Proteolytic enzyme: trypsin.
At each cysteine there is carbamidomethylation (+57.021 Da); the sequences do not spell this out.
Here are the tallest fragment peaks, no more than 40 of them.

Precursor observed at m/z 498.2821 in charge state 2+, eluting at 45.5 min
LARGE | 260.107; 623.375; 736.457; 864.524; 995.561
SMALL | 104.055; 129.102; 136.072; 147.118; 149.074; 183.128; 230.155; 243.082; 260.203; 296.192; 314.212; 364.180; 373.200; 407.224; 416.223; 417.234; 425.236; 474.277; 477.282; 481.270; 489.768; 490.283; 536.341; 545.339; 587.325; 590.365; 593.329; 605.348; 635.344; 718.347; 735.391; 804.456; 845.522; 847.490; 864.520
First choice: MQLSLYIK (confidence 0.99)
Calculated monoisotopic mass: 994.5521 Da | Precursor mass error: -2.5 ppm | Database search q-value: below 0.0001 | Residues whose order the peaks leave open: L5-K8
Explained peaks:
Imm-M: 104.06
y1-H2O: 129.10
b2-NH3: 243.08
b2: 260.11
p-NH3++: 489.77
y4: 536.34
y5: 623.38
b6-H2O: 718.35
y6: 736.46
y7-NH3: 847.49
y7: 864.52
p: 995.56